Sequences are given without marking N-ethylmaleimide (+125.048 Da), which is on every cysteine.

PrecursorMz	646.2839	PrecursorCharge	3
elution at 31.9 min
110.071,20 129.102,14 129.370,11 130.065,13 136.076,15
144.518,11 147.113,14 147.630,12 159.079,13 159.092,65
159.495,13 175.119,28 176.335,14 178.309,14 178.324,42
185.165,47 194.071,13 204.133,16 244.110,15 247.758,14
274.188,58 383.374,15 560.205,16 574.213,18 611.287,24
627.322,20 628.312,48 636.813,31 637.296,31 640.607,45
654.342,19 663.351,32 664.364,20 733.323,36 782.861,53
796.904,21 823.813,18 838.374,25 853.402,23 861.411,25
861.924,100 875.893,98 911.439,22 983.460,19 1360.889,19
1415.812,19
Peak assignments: 175.12 is y1 +R | 274.19 is y2 +V | 654.34 is y5 +HQD | 983.46 is y8 +DVD | 611.29 is y10++ +TH | 733.32 is y12++ +ED | 782.86 is y13++ +V | 875.89 is y15++ +GE | 244.11 is b2 +WG | 637.30 is y5-NH3 | 838.37 is y14-H2O++ | 823.81 is b14-NH3++ | 640.61 is precursor-NH3+++ | 110.07 is imm. H | 159.09 is imm. W
Peptide candidates:
  WGEVEDTHDVDHQDVR (0.99)
Modifications: none
Observed mass: 1935.830 Da
Order taken from the database: E5-D6, T7-H8, D9-D11, H12-D14

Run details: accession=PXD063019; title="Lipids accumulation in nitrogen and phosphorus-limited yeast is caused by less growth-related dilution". Species listed for the study: Yarrowia lipolytica and Rhodotorula toruloides. Experimental condition: strain: IFO0880; material: cells; method: label-free data-dependent acquisition, Orbitrap Fusion Lumos. Digest: trypsin. Which fragmentation method? HCD.